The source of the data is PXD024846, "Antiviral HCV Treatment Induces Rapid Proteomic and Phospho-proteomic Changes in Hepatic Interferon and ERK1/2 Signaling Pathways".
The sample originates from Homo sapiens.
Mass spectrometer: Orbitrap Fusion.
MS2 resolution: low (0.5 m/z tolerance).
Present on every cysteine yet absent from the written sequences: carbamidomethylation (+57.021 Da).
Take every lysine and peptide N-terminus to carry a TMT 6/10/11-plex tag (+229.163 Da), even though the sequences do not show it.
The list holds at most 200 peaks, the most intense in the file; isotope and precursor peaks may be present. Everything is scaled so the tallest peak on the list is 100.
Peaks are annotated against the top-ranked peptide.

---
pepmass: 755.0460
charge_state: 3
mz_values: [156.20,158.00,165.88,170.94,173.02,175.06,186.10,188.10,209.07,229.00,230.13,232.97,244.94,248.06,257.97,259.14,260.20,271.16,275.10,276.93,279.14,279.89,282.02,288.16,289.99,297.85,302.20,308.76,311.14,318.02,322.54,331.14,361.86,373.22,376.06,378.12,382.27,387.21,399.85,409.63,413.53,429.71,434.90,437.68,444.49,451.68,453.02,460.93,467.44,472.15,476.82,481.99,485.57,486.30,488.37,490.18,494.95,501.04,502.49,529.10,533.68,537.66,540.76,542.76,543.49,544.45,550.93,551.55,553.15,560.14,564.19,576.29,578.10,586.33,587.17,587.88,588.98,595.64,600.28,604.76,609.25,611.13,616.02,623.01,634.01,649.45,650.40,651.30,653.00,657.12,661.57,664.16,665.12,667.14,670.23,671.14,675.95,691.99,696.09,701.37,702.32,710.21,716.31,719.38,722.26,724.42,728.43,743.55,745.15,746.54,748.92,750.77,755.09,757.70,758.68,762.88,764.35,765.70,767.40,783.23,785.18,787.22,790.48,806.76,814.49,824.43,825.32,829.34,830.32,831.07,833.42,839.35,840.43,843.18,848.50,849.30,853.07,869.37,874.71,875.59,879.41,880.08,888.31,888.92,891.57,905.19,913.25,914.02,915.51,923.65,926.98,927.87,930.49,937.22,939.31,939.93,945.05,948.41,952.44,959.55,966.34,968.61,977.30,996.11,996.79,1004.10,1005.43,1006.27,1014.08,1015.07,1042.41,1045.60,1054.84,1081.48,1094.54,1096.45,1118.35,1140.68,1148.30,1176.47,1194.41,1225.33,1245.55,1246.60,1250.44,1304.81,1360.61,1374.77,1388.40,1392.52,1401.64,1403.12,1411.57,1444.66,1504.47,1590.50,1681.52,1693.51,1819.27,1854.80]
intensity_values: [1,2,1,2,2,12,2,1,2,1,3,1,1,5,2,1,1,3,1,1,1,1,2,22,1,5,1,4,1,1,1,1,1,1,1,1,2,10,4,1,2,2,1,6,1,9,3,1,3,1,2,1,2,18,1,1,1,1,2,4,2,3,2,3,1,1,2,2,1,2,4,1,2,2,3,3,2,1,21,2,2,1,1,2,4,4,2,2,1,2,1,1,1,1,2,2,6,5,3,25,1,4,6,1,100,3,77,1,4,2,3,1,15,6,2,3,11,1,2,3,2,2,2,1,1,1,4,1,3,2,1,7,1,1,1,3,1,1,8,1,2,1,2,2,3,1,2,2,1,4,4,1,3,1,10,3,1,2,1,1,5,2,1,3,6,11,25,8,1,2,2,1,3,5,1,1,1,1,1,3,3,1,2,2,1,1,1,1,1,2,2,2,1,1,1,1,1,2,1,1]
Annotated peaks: y1 (175.06), y2 (288.16), y5 (651.30), y6 (764.35), y7 (879.41), y8 (966.34), y9 (1081.48), b3^2 (387.21), b4^2 (451.68), b7^2 (649.45), b11^2 (888.31), y2-17 (271.16), b5-98^2 (486.30), b6-98^2 (542.76), b7-98^2 (600.28), b9-98^2 (701.37), b11-98^2 (839.35), b13-98^2 (939.31), b14-98^2 (996.11), b12-98^2 or a4 (874.71), precursor-98^3 (722.26)
First choice: GKEES(ph)LDSDLYAELR
Certainty: 99%
Mods: phosphorylation on S5
Chemical formula: C89[13C]8H158N21[15N]2O36P
Calculated mass: 2262.1187 Da
Precursor error: -1.1 ppm
Matched intensity: 38%
Backbone bonds with an ion: 10 of 14
From protein: Platelet basic protein (PPBP, P02775)
Location: 48-62
Precursor neutral mass: 2262.116 Da
Order taken from the database: G1-E3, S5-L6, A12-E13